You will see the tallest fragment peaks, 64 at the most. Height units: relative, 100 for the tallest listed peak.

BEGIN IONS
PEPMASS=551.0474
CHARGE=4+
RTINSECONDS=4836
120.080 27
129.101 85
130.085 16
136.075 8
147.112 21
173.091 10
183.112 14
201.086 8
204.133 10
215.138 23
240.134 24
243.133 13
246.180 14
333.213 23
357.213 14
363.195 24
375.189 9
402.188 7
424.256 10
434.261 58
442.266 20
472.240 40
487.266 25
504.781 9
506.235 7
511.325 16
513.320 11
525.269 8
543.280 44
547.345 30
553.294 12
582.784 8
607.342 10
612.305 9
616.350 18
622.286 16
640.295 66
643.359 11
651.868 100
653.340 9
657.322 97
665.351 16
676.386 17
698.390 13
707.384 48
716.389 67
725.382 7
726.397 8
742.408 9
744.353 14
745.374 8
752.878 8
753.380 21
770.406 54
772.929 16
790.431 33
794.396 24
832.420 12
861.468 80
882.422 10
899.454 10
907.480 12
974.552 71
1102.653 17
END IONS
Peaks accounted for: 147.11 -> y1 +K; 246.18 -> y2 +V; 333.21 -> y3 +S; 434.26 -> y4 +T; 547.35 -> y5 +L; 676.39 -> y6 +E; 790.43 -> y7 +N; 861.47 -> y8 +A; 974.55 -> y9 +L; 1102.65 -> y10 +K; 616.35 -> y11++ +E; 651.87 -> y12++ +A; 716.39 -> y13++ +E; 772.93 -> y14++ +L; 357.21 -> b3 +KLD; 472.24 -> b4 +D; 543.28 -> b5 +A; 657.32 -> b6 +N; 770.41 -> b7 +L; 899.45 -> b8 +E; 129.10 -> y1-H2O; 130.09 -> y1-NH3; 607.34 -> y11-H2O++; 643.36 -> y12-NH3++; 707.38 -> y13-H2O++; 525.27 -> b5-H2O; 640.30 -> b6-NH3; 753.38 -> b7-NH3; 882.42 -> b8-NH3; 742.41 -> a7; 173.09 -> int. EA-CO; 201.09 -> int. EA; 215.14 -> int. LT; 243.13 -> int. LE; 442.27 -> int. AEKL
Ranked matches:
1) KLDDANLEAEKLANELTSVK, 99%
Error: +0.8 ppm | Bonds covered: 17 of 19 | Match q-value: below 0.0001 | Source protein: MAR-binding filament-like protein 1-1 (KIW84_074473, A0A9D4ZZZ5) | Position in protein: 591-610 | Observed mass: 2200.160 Da

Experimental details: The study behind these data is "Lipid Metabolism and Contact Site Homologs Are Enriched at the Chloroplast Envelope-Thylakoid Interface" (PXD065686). Origin (species): Lathyrus oleraceus. Sample conditions: material: chloroplast membrane fraction; extract: sucrose gradient membrane fraction, in-gel tryptic digest. Digest: trypsin. Spectra were acquired on Orbitrap Eclipse.